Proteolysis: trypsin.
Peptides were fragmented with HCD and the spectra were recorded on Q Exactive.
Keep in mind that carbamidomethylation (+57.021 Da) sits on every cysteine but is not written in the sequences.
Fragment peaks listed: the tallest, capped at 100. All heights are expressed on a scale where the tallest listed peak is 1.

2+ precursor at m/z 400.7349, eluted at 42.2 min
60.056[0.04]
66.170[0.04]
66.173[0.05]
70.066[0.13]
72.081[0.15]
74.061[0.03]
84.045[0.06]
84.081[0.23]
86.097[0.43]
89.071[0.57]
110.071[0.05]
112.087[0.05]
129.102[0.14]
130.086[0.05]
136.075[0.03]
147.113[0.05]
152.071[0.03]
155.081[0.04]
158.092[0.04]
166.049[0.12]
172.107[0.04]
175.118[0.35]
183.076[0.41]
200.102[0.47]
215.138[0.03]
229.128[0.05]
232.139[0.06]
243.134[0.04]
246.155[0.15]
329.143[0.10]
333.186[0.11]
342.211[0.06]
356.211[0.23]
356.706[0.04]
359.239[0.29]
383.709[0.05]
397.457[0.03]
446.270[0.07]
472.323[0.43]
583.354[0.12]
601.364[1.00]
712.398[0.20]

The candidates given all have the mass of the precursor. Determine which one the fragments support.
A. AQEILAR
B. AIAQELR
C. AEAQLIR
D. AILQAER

AQEILAR, choice A. Matching b and y ions: 7 for A, 1 for B, 1 for C and 1 for D.

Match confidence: almost certain, 99%
Matched peaks: {"Imm-E-H2O": 84.045, "Imm-L/I": 86.097, "Imm-R-NH3": 112.087, "y1-NH3": 158.092, "a2": 172.107, "y1": 175.118, "b2-NH3": 183.076, "b2": 200.102, "internal EI-CO": 215.138, "y2-NH3": 229.128, "internal EI": 243.134, "y2": 246.155, "b3": 329.143, "y3-NH3": 342.211, "y6-H2O²⁺": 356.211, "y6-NH3²⁺": 356.706, "y3": 359.239, "y4": 472.323, "y5-H2O": 583.354, "y5": 601.364, "y6-NH3": 712.398}